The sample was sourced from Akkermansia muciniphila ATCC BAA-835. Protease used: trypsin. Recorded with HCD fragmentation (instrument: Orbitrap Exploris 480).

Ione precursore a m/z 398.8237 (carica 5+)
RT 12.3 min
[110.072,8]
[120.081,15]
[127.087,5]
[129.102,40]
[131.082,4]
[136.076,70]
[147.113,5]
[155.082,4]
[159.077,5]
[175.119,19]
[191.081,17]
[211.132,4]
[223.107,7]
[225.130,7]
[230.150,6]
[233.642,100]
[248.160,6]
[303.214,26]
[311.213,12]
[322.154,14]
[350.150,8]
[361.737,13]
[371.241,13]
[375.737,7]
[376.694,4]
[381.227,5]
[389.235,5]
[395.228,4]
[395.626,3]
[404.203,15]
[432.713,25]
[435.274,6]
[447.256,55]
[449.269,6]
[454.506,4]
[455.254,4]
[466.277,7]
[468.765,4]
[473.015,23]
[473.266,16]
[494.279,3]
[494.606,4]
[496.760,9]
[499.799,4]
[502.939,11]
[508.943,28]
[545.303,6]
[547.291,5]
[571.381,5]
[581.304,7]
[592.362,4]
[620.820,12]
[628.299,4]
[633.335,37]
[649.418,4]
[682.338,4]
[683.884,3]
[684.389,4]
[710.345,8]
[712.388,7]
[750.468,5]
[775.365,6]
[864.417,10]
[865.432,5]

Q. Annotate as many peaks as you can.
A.
233.642 y3++
136.076 Y immonium
508.943 b14+++
303.214 y2
432.713 y7++
175.119 y1
404.203 y6++
120.081 F immonium
620.820 y10++
864.417 y7
496.760 y8++
710.345 y5
466.277 y3
225.130 y3-NH3++
581.304 y4
375.737 b7++
230.150 internal TK
449.269 b8++
159.077 b2
127.087 internal GP-CO
547.291 y9++
750.468 b7
395.228 precursor-H2O^5
155.082 internal GP
131.082 a2
499.799 b9++

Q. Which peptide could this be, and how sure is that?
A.
1. TGKRPPIFTKGPEDYKR (very strong)

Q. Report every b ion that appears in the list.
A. b2, b7, b8, b9 and b14.

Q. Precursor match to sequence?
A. The m/z should be 398.8232 in theory, so the error is +1.3 ppm.

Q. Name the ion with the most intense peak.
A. m/z: 233.642 | Ion: y3++ | Description: the last 3 residues (YKR), charge 2+